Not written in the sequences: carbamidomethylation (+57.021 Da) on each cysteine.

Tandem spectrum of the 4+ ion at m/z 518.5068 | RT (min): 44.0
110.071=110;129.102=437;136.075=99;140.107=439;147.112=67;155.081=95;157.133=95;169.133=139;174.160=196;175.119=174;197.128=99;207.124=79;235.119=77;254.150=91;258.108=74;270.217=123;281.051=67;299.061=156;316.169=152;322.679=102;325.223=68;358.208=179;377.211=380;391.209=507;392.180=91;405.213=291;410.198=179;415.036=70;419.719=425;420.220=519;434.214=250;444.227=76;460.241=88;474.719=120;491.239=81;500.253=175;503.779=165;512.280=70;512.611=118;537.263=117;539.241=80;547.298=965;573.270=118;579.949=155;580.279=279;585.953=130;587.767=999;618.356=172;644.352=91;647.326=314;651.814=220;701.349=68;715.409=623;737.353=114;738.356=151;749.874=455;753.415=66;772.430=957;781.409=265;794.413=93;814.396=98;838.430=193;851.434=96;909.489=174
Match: MK[Propionyl]QEPVKPEEGRDMANR (high, 90%)
Modifications: propionylation on K2
Monoisotopic mass: 2069.9986 Da
Mass error: -0.3 ppm
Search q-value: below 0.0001
Organism: Homo sapiens
Order not fixed by the main ion series: G11-D13, M14-N16
What each peak is:
175.119,y1
316.169,b2
325.223,internal PVK
392.180,y10+++
410.198,y7++
444.227,b3
474.719,y8++
491.239,y4
500.253,y13+++
539.241,y9++
573.270,b4
585.953,y15+++
587.767,y10++
647.326,y16+++
651.814,y11++
701.349,y12++
749.874,y13++
814.396,y14++

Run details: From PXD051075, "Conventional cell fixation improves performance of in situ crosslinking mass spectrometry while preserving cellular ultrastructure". Organisms in this study: Escherichia coli and Homo sapiens. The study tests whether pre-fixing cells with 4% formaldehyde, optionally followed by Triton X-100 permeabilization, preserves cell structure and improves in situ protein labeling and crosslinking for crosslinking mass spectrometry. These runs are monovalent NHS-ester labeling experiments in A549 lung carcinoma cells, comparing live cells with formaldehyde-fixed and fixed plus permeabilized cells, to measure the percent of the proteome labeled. Recorded for this sample: strain: A549; material: cells; treatment: 4% formaldehyde fixation; dose: 1 mM labeling reagent; time: 30 min labeling; medium: Ham's F-12K with 10% FBS. Proteins were cut into peptides with trypsin. Mass spectrometer: Orbitrap Eclipse. Fragmentation method: HCD.